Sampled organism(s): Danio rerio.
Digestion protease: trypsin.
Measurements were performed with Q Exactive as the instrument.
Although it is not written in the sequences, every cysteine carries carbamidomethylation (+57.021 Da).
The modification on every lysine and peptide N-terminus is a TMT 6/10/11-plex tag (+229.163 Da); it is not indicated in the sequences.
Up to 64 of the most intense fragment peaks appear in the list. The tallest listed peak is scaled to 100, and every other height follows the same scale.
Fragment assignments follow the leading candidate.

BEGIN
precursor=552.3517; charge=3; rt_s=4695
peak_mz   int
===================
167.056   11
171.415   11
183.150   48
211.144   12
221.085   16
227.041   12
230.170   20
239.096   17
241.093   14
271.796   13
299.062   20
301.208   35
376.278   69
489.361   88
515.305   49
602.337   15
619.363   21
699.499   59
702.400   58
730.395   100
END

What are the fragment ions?
183.150 = internal LP-CO, 211.144 = internal LP, 230.170 = cleaved tag, 301.208 = b1, 376.278 = y1, 489.361 = y2, 515.305 = b3, 602.337 = b4, 699.499 = y4, 702.400 = a5, 730.395 = b5

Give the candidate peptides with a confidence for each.
AVDSQLLPLIK [0.99]

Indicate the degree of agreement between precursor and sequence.
Calc. m/z 552.3551, error -6.2 ppm.

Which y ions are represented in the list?
y1, y2 and y4.